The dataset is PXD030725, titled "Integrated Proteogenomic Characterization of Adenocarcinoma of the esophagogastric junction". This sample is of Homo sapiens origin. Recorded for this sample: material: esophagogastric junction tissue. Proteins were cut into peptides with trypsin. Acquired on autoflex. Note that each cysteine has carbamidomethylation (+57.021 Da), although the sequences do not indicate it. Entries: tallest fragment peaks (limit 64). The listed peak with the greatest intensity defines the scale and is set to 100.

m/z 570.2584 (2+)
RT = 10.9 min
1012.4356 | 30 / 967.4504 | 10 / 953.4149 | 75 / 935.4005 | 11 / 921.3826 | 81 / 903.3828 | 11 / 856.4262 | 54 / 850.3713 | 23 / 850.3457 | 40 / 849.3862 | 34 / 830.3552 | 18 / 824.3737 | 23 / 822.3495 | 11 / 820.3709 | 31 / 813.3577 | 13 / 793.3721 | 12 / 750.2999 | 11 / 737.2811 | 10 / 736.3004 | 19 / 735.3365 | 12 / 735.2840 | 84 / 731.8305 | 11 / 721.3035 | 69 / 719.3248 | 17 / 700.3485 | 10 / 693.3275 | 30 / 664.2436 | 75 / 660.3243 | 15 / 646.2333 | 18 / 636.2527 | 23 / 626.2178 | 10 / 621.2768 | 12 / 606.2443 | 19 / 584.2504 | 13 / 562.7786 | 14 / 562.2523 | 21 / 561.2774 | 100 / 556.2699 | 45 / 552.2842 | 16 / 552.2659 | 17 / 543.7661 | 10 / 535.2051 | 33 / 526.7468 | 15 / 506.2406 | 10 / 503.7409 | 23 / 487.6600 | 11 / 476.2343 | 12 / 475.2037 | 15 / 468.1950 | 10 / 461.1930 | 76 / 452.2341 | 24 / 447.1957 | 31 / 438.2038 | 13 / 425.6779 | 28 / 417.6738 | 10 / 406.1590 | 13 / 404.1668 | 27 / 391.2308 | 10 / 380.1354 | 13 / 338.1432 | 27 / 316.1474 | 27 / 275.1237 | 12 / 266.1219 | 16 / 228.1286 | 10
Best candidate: SVEMHHEALS
Estimated confidence: near certain, 99%
Lower-ranked matches: none
Mods: none
Chemical formula: C47H74N14O17S
Precursor mass error: -4.8 ppm
Cleavages seen: 8 of 9
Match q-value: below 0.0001
Observed mass: 1138.502 Da
Peptide ends: one end was not made by the enzyme
Annotation: b3 (316.1474) | internal HEA (338.1432) | internal HHE (404.1668) | b7(2+) (425.6779) | b4 (447.1957) | b8(2+) (461.1930) | internal HHEA (475.2037) | y9(2+) (526.7468) | internal EMHH (535.2051) | y5 (556.2699) | b5 (584.2504) | y6 (693.3275) | b6 (721.3035) | a7 (822.3495) | y7 (824.3737) | b7 (850.3457) | b8-18 (903.3828) | b8 (921.3826) | y8-18 (935.4005) | y8 (953.4149)